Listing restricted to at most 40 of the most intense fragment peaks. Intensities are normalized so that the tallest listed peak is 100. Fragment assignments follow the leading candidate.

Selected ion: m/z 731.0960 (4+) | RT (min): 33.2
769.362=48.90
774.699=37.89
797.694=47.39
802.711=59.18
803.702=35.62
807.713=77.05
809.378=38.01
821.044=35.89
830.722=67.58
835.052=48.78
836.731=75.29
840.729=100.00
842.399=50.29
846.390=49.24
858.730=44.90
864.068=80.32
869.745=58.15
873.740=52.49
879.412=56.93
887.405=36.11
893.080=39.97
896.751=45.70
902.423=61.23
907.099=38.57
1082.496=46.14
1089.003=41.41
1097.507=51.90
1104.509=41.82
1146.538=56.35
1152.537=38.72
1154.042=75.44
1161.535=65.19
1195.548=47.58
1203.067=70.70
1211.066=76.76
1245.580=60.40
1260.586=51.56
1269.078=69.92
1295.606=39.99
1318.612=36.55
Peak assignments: none made
Call: unknown
Observed mass: 2920.355 Da

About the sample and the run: Derived from Arabidopsis thaliana. Conditions of this sample: strain: Col-0; time: 2.5 weeks growth; medium: soil, 16 hour photoperiod. enzyme=trypsin. The spectra were recorded on Q Exactive.